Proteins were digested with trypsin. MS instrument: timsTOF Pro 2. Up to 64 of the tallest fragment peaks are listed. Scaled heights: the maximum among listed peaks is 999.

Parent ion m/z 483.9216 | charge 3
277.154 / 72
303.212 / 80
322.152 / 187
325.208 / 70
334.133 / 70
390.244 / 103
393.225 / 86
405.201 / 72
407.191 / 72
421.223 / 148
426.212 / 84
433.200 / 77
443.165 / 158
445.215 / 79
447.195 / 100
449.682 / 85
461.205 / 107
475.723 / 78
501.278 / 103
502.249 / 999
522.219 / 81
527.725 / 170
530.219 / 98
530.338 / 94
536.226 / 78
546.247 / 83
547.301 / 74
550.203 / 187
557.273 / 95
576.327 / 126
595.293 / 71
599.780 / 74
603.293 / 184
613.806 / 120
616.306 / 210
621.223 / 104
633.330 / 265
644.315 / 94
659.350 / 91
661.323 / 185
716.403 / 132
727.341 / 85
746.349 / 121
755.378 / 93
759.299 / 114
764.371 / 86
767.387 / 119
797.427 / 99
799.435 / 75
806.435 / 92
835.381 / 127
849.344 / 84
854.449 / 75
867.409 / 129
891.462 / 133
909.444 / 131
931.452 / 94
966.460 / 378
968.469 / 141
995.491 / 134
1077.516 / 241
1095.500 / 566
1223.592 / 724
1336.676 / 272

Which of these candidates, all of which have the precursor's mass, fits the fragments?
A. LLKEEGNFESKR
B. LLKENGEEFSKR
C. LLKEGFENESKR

Which one? C, LLKEGFENESKR. Matches (b and y ions) = 6 for A, 6 for B and 8 for C.

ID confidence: 0.90
Fragment annotation: 1223.592 (y10), 1095.500 (y9), 966.460 (y8), 1336.676 (y11), 633.330 (y5), 616.306 (y5-NH3), 603.293 (y10-H2O^2), 909.444 (y7), 390.244 (y3), 501.278 (y4-H2O), 303.212 (y2), 799.435 (b7-H2O)